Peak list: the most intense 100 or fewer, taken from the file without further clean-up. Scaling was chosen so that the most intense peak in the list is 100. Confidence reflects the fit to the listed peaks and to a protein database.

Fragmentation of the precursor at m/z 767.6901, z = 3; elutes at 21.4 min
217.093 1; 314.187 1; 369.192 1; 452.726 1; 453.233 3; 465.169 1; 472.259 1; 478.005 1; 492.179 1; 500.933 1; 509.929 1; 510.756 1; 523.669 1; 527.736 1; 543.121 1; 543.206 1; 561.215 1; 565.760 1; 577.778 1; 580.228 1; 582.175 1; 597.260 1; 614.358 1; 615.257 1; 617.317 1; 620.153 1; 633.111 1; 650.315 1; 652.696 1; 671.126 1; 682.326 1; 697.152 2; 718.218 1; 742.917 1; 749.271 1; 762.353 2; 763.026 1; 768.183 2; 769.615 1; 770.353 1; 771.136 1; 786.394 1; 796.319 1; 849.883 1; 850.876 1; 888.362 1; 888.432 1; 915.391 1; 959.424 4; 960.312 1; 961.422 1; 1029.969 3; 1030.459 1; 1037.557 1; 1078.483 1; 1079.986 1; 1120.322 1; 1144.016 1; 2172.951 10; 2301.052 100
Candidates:
1. KNAASMSFTTNEDTGANETRR (90%)
Calculated mass: 2300.0451 Da
Explained intensity: 70%
Bond coverage: 6 of 20
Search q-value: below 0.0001
Observed mass: 2300.048 Da
Residues whose order the peaks leave open: A4-S5, S7-D13, T14-R21
Identified fragments:
p	2301.052
y20	2172.951
y19^2+	1029.969
b3	314.187
y16^2+	915.391
y15^2+	849.883
y10-H2O^2+	565.760
y20-NH3^2+	1078.483
y7-NH3	786.394
b5	472.259
y8^2+	452.726

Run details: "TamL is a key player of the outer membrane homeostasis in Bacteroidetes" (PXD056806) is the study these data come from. The analysed material came from Flavobacterium johnsoniae. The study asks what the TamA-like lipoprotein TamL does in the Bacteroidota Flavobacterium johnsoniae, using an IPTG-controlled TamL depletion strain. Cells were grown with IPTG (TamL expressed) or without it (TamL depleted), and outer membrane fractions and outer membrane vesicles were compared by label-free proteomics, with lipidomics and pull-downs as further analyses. Sample conditions: medium: CYE medium. Cleavage enzyme: trypsin. Measured on timsTOF Pro.